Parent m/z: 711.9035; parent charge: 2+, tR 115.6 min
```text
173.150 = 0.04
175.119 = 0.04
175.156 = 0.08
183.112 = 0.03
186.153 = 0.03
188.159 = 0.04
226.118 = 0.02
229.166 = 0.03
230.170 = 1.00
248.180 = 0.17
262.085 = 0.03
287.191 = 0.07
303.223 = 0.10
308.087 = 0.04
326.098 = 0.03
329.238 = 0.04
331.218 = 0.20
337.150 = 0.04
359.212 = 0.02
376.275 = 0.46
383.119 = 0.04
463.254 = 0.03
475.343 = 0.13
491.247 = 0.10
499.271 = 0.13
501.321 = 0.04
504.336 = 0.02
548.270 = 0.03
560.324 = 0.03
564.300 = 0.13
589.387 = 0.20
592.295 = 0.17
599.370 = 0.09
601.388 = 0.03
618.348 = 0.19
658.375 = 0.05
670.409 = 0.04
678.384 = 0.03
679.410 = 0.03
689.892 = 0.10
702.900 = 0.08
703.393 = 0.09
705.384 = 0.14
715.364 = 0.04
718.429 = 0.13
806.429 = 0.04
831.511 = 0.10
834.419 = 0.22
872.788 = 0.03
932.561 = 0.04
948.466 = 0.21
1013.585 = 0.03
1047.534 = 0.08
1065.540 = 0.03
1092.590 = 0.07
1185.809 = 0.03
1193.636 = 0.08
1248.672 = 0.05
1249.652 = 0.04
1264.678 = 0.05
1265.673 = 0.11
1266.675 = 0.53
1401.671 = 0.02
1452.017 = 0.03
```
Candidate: [+229.1629]-TC[+57.0215]TLENVK[+229.1629] (99%)
PTMs: a TMT 6/10/11-plex tag on the N-terminus, carbamidomethylation on C2 and a TMT 6/10/11-plex tag on K8
Chemical formula: C55[13C]8H109N13[15N]2O19S
Precursor mass error: -2.1 ppm
Share of listed intensity explained: 59%
Bond coverage: 7 of 7
Protein: Glutamine--fructose-6-phosphate aminotransferase [isomerizing] 2 (GFPT2, O94808)
Position in protein: 225-232
Observed mass: 1421.792 Da
Assigned peaks: 230.170: whole tag | 262.085: int. C[+57.0215]T | 303.223: a1 | 331.218: b1 | 376.275: y1 | 463.254: a2 | 475.343: y2 | 491.247: b2 | 564.300: a3 | 589.387: y3 | 592.295: b3 | 702.900: precursor-H2O++ | 703.393: precursor-NH3++ | 705.384: b4 | 718.429: y4 | 806.429: a5 | 831.511: y5 | 834.419: b5 | 932.561: y6 | 948.466: b6 | 1047.534: b7 | 1092.590: y7

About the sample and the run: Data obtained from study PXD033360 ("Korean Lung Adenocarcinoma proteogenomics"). Organism of origin: Homo sapiens. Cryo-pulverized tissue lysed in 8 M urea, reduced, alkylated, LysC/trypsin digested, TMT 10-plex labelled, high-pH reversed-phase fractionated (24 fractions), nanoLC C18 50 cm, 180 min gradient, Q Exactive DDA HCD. Recorded for this sample: material: lung tissue; clinical group: never-smoker lung adenocarcinoma without EGFR or ALK alteration; extract: tryptic peptides, high-pH reversed-phase fraction, global proteome; fraction: 18. Protease for the digest: trypsin. Recorded with HCD fragmentation (instrument: Q Exactive).